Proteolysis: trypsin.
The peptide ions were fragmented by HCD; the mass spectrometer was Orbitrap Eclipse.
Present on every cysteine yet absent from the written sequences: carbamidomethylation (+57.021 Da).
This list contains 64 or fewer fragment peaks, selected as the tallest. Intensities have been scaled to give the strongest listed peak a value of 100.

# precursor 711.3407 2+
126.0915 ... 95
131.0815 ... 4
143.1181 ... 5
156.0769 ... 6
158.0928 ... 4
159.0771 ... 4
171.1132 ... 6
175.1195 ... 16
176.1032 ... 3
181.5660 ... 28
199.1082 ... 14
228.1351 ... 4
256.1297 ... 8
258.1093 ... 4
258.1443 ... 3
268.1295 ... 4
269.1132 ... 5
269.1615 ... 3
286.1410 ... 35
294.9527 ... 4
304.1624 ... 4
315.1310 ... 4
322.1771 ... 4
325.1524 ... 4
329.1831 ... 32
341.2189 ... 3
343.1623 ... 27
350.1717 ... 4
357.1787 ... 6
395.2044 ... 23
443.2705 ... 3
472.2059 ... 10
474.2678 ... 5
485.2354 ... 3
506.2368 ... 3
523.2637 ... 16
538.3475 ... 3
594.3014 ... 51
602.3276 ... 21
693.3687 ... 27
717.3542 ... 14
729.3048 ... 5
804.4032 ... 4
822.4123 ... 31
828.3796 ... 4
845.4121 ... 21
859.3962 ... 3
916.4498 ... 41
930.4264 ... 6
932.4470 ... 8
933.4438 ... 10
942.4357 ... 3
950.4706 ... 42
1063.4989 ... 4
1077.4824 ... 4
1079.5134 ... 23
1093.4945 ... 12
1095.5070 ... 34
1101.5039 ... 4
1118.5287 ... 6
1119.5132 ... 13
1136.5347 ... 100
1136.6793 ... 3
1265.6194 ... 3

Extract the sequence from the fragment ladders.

The precursor's neutral mass is 1420.667 Da, given m/z 711.3407 and charge 2+.

y ions, from the C-terminus, starting at water plus a proton (19.018):
y1 175.1195: +156.1017 = R
y3 395.2044: +220.0849 = possibly G + Y (order not shown)
y4 523.2637: +128.0593 = Q
y5 594.3014: +71.0377 = A
y6 693.3687: +99.0673 = V
y7 822.4123: +129.0436 = E
y8 950.4706: +128.0583 = Q
y9 1079.5134: +129.0428 = E
y10 1136.5347: +57.0213 = G
From the last y ion to the intact peptide (MH+): 285.14 = possibly E + R, or V + W (order not shown)

Reading from the N-terminal end, the b series starts at a proton (1.007):
b2 286.1410: +285.1337 = possibly E + R, or V + W (order not shown)
b3 343.1623: +57.0213 = G
b4 472.2059: +129.0436 = E
b6 729.3048: +257.0989 = possibly A + W, or C(+57.02) + P, or E + Q (order not shown)
b7 828.3796: +99.0748 = V

Together the steps give (285.1337 Da)GEQEVAQ(220.0849 Da)R, with each open stretch written as its mass.

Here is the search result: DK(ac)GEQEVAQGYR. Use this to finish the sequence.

DK(ac) accounts for the 285.1337 gap (calc. 285.132).
GY accounts for the 220.0849 gap (calc. 220.085).
Whole peptide: calculated 1420.658 Da, measured 1420.667.

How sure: 0.99
Marked peaks: {"y1": 175.1195, "y3": 395.2044, "y4": 523.2637, "y5": 594.3014, "y6": 693.3687, "y7": 822.4123, "y8": 950.4706, "y9": 1079.5134, "y10": 1136.5347, "b2": 286.1410, "b3": 343.1623, "b4": 472.2059, "b6": 729.3048, "b7": 828.3796, "y1-NH3": 158.0928, "y4-NH3": 506.2368, "y7-H2O": 804.4032, "y8-NH3": 933.4438, "y10-H2O": 1118.5287, "y10-NH3": 1119.5132, "b2-H2O": 268.1295, "b2-NH3": 269.1132, "b3-H2O": 325.1524, "a2": 258.1443, "internal VA": 171.1132, "internal K(ac)G": 228.1351, "internal EQ": 258.1093, "internal GEQ": 315.1310, "internal K(ac)GE": 357.1787, "internal K(ac)GEQ": 485.2354, "imm(K(ac)-NH3)": 126.0915, "imm(K(ac))": 143.1181}